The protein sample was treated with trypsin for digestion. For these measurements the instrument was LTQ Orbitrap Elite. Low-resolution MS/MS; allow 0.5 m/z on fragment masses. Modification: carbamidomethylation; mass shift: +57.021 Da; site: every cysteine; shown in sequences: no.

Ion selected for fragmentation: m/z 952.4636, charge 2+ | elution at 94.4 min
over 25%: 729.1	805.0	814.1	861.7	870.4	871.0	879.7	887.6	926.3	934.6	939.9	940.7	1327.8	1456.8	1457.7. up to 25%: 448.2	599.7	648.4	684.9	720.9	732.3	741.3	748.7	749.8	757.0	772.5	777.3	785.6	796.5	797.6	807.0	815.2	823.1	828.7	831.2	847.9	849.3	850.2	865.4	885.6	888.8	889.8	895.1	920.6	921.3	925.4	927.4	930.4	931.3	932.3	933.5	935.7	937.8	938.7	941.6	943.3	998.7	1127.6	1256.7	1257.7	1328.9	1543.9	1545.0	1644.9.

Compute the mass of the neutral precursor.
Take the m/z, subtract 1.00728, multiply what remains by 2, and you get 1902.913 Da.

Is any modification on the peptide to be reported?
No reportable modification.

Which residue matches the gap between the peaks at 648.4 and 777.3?
A gap of 128.9 fits glutamate (E), residue mass 129.0.

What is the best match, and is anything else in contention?
LQEETLQREEAESTLQ 95%

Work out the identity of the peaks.
- 448.2: y4
- 648.4: y6
- 777.3: y7
- 998.7: b8
- 1127.6: b9
- 1256.7: b10
- 1327.8: b11
- 1456.8: b12
- 729.1: b12^2+
- 1543.9: b13
- 1644.9: b14
- 879.7: b15^2+
- 823.1: b14^2+ or y14-H2O^2+
- 1257.7: b10 M+1
- 1328.9: b11 M+1
- 1457.7: b12 M+1
- 1545.0: b13 M+1